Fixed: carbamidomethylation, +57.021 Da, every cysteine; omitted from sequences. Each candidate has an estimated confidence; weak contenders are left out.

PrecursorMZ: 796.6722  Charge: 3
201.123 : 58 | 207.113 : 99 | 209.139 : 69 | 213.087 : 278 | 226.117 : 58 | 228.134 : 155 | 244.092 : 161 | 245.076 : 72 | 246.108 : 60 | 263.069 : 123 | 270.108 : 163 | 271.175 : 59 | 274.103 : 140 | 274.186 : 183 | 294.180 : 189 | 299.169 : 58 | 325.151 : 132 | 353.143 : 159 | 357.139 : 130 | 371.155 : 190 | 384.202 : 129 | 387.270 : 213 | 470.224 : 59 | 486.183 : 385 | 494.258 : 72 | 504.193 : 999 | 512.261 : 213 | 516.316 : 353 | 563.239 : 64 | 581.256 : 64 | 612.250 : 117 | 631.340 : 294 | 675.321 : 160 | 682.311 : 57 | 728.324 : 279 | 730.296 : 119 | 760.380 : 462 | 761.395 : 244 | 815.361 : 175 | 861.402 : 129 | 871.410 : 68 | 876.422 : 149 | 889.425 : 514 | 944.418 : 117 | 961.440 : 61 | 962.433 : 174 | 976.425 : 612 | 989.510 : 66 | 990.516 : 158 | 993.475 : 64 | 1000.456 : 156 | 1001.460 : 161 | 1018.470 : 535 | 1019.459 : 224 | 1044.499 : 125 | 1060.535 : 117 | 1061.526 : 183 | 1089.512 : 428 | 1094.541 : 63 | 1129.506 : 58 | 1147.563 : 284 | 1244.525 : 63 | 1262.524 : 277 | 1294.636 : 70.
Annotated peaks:
226.117 b2
274.186 y2
387.270 y3
470.224 internal PDKE
516.316 y4
581.256 b5-NH3
612.250 b10-H2O(2+)
631.340 y5
728.324 b6-NH3
760.380 y6
815.361 b7-NH3
871.410 y7-H2O
889.425 y7
961.440 b8-H2O
962.433 b8-NH3
1000.456 y8-H2O
1001.460 y8-H2O isotope
1018.470 y8
1129.506 y9-H2O
1244.525 y10-H2O
1262.524 y10
Candidate: QPDKEFSFM(+15.99)DEEEEDEIRV
Certainty: 0.90
PTMs: oxidation on M9; Calculated monoisotopic mass: 2387.0111 Da; Precursor mass error: -6.8 ppm; Matched intensity: 36%; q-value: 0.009; Precursor neutral mass: 2386.995 Da; Residues whose order the peaks leave open: Q1-P2, D3-M9, D10-E11, R18-V19

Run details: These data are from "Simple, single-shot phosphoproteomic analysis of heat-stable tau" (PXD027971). Species in the dataset: Macaca mulatta and Rattus norvegicus. Experimental condition: material: dorsolateral prefrontal cortex; time: 15.5 years of age; age group: young; extract: heat-stable fraction, total lysate (unenriched). Proteins were proteolysed with trypsin. The data come from Q Exactive.